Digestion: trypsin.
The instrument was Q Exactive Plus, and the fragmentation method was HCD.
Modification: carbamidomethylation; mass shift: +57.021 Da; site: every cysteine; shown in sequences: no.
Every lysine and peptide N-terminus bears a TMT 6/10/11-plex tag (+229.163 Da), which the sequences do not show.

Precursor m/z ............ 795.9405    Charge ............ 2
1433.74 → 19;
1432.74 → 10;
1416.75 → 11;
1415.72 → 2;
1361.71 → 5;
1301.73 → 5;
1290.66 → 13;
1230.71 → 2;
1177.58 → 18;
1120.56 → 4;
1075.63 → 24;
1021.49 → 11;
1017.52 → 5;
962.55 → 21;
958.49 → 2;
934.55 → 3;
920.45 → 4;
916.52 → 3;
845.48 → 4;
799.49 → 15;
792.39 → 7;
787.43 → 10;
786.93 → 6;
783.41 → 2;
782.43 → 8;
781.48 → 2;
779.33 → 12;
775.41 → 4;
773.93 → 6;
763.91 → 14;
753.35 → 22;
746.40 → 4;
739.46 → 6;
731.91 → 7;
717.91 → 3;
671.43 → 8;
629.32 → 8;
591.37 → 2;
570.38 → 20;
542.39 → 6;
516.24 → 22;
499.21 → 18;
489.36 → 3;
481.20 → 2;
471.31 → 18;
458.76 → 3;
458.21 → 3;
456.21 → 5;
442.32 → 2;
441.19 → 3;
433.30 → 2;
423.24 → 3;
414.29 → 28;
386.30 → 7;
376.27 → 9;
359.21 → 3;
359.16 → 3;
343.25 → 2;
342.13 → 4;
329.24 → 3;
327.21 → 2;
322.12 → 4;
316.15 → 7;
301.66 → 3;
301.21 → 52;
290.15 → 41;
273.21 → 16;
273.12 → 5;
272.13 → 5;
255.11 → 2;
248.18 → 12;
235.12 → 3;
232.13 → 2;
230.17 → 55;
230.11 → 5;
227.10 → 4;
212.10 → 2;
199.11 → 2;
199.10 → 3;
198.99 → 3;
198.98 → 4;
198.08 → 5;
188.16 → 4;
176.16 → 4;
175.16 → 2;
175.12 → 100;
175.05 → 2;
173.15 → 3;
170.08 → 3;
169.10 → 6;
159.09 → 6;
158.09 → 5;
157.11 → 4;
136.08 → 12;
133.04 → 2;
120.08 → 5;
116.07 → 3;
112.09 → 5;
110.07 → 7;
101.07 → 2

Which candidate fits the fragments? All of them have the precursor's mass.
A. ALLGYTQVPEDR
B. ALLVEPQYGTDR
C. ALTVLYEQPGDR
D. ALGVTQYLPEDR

Answer D: ALGVTQYLPEDR. Matching b and y ions: 10 for A, 8 for B, 8 for C and 20 for D.

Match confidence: very high, 99%
Matched peaks:
| m/z | ion |
|---|---|
| 175.12 | y1 |
| 230.17 | intact tag |
| 301.21 | b1 |
| 290.15 | y2 |
| 414.29 | b2 |
| 1075.63 | b8 |
| 516.24 | y4 |
| 962.55 | b7 |
| 570.38 | b4 |
| 471.31 | b3 |
| 499.21 | y4-NH3 |
| 1177.58 | y10 |
| 273.21 | a1 |
| 799.49 | b6 |
| 1290.66 | y11 |
| 136.08 | immonium Y |
| 1021.49 | y8 |
| 1416.75 | b11 |
| 787.43 | precursor-H2O++ iso1 |
| 629.32 | y5 |
| 671.43 | b5 |
| 386.30 | a2 |
| 792.39 | y6 |
| 542.39 | a4 |
| 786.93 | precursor-H2O++ |
| 112.09 | immonium R-NH3 |
| 158.09 | y1-NH3 |
| 1301.73 | b10 |
| 273.12 | y2-NH3 |
| 272.13 | y2-H2O |
| 230.11 | internal TQ |
| 342.13 | internal PED |
| 1120.56 | y9 |
| 227.10 | internal PE |
| 157.11 | y1-H2O |
| 920.45 | y7 |
| 934.55 | a7 |
| 212.10 | internal TQ-H2O |
| 781.48 | b6-H2O |
| 101.07 | immonium Q |